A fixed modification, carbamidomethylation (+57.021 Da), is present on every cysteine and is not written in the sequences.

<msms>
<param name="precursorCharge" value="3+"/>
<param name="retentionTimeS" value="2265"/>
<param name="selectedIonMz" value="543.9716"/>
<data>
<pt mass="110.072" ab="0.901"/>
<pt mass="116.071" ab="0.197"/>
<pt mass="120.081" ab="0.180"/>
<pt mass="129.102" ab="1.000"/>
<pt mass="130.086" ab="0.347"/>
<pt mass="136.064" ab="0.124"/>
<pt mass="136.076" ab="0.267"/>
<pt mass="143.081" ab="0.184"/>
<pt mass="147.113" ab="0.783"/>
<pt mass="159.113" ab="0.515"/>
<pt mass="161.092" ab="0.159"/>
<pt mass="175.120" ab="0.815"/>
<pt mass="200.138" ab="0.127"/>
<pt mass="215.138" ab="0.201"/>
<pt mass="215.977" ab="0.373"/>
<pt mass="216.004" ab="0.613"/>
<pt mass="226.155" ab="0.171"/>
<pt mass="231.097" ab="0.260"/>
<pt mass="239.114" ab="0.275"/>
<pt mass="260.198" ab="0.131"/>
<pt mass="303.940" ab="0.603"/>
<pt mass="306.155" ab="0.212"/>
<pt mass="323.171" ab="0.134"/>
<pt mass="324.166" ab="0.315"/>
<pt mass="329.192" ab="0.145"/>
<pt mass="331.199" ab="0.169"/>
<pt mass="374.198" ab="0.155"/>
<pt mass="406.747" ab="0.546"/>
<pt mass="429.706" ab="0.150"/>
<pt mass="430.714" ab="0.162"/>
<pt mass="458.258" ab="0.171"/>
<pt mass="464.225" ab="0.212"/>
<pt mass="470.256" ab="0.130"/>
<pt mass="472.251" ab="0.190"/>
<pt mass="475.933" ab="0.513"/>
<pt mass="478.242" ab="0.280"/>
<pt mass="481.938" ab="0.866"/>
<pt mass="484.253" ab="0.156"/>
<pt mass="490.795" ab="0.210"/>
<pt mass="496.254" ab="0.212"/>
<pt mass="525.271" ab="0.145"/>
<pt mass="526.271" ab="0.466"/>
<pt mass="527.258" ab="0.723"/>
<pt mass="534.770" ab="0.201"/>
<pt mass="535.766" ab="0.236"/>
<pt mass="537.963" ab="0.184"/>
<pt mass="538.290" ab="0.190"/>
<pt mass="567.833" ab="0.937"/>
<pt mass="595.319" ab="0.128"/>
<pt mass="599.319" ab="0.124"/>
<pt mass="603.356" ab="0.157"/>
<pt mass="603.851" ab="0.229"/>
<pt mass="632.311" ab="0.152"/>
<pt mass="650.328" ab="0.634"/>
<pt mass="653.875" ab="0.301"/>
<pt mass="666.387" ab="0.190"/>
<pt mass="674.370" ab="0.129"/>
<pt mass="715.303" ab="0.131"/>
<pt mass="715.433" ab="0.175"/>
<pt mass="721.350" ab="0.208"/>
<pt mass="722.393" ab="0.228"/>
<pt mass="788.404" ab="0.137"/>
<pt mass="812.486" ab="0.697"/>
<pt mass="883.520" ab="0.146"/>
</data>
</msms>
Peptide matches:
  SVHTAPGPAPKEPTIK [very high]
Modified residues: none; Chemical formula: C73H120N20O22; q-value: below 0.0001; Taxon: Mus musculus; Neutral mass: 1628.893 Da
Matched peaks:
147.113 → y1
260.198 → y2
715.433 → y6
812.486 → y7
406.747 → y7++
883.520 → y8
490.795 → y9++
567.833 → y11++
603.356 → y12++
653.875 → y13++
722.393 → y14++
481.938 → y14+++
324.166 → b3
496.254 → b5
650.328 → b7
374.198 → b8++
129.102 → y1-H2O
130.086 → y1-NH3
306.155 → b3-H2O
478.242 → b5-H2O
632.311 → b7-H2O
159.113 → a2
537.963 → prec-H2O+++
538.290 → prec-NH3+++
215.138 → int. TI
226.155 → int. PK
239.114 → int. HT
323.171 → int. APGP
666.387 → int. PKEPTI
110.072 → immonium H

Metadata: The analysed material came from Mus musculus. The protease used was trypsin. Spectra were recorded on Q Exactive HF-X using HCD fragmentation.